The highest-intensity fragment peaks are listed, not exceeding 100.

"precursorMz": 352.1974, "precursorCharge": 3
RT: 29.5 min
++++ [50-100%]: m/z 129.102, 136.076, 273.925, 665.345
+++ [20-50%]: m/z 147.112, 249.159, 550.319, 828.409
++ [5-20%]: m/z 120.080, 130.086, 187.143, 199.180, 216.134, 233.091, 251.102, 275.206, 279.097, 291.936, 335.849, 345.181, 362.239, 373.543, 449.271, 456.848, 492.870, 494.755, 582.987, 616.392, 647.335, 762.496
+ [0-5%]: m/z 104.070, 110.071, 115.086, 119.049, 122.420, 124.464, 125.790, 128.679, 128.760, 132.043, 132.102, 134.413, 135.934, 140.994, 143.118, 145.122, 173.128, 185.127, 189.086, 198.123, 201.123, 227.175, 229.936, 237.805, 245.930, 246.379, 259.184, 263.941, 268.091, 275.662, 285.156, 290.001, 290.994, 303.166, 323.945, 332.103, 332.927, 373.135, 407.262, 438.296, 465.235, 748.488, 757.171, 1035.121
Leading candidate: ILYDTSSKK
Assignment confidence: 99%
Modified residues: none
Molecular formula: C47H79N11O16
Matched intensity: 58%
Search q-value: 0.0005
Precursor neutral mass: 1053.570 Da
Order not shown by the fragments: none
Assignments: 129.10 y1-H2O; 130.09 y1-NH3; 136.08 imm. Y; 147.11 y1; 189.09 int. TS; 199.18 a2; 216.13 y4-H2O^2+; 227.18 b2; 251.10 int. YD-CO; 275.21 y2; 275.66 y5^2+; 279.10 int. YD; 285.16 int. SSK-H2O; 303.17 int. SSK; 362.24 y3; 449.27 y4; 550.32 y5; 647.34 y6-H2O; 665.35 y6; 828.41 y7

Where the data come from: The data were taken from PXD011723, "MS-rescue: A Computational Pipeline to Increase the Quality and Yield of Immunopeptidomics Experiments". The origin of the sample is Homo sapiens. The peptides went into the measurement without being digested by a protease. Measurements were performed with Orbitrap Fusion Lumos as the instrument.